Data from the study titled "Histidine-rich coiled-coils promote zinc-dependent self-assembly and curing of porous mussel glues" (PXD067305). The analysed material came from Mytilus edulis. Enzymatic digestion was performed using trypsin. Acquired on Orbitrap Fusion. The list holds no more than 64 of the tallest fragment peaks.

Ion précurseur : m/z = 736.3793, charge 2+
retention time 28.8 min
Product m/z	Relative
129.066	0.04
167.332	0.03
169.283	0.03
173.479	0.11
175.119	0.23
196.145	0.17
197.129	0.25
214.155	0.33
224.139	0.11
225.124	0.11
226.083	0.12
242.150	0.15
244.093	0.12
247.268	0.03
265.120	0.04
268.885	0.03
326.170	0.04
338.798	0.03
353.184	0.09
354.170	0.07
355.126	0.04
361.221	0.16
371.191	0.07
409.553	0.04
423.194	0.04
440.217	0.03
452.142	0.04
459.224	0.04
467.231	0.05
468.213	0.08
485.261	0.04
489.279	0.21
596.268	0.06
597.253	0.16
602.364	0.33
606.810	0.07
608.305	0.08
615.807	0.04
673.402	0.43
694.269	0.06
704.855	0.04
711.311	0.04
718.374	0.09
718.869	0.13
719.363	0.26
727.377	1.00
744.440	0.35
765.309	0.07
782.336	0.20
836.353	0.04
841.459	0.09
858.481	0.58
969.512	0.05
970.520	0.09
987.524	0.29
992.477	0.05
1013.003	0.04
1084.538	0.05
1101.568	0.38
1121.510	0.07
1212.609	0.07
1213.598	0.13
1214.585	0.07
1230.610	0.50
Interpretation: QLENENAALQK(cm)R, fair, 75%
Marked peaks:
y1 175.12
a2 214.16
b2-H2O 224.14
b2-NH3 225.12
internal EN-H2O 226.08
b2 242.15
internal EN 244.09
b3-H2O 353.18
b3-NH3 354.17
y2 361.22
b3 371.19
b4-H2O 467.23
b4-NH3 468.21
y8-H2O++ 485.26
y3 489.28
b5-H2O 596.27
b5-NH3 597.25
y4 602.36
y10++ 615.81
y5 673.40
parent-H2O++ 727.38
y6 744.44
b7-NH3 782.34
y7-NH3 841.46
y7 858.48
y8-H2O 969.51
y8 987.52
y9-NH3 1084.54
y9 1101.57
y10-H2O 1212.61
y10 1230.61